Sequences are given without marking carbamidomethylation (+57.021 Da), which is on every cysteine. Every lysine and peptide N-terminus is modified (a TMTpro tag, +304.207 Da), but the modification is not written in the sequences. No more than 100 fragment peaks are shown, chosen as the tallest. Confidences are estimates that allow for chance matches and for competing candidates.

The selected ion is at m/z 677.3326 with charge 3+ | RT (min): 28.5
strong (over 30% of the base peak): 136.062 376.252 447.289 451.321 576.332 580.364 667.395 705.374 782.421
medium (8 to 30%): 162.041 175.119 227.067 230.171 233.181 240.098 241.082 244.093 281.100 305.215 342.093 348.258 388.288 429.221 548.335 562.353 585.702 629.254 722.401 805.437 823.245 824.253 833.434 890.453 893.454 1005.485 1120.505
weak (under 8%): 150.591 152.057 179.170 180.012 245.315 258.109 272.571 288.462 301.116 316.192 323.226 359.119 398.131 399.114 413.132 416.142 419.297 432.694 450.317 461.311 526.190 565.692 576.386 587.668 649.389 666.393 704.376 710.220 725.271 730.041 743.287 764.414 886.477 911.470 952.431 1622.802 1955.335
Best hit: AAEEQGDDQDSEK (prob. 99%)
Formula: C70[13C]14H134N18[15N]4O35; Calculated monoisotopic mass: 2028.9733 Da; Precursor mass error: +1.3 ppm; Backbone bonds with an ion: 12 of 12; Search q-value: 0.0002; Protein's organism: Homo sapiens; Neutral mass: 2028.976 Da; Order not shown by the fragments: none
Explained peaks: y1 = 451.321, y2 = 580.364, y3 = 667.395, y4 = 782.421, b1 = 376.252, b2 = 447.289, b3 = 576.332, b4 = 705.374, b5 = 833.434, b6 = 890.453, b7 = 1005.485, b8 = 1120.505, y2-H2O = 562.353, y3-H2O = 649.389, y4-H2O = 764.414, y5-NH3 = 893.454, a1 = 348.258, a2 = 419.297, a3 = 548.335, a5 = 805.437, EQ-H2O internal = 240.098, DQ internal = 244.093, EQ internal = 258.109, QGD internal = 301.116, DDQ internal = 359.119, QGDD internal = 416.142, cleaved tag = 305.215

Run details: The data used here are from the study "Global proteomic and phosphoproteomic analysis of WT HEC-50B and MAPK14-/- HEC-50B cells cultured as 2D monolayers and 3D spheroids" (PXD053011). Species: Homo sapiens. The proteins had been digested by trypsin. Fragmentation: HCD; instrument: Orbitrap Exploris 480.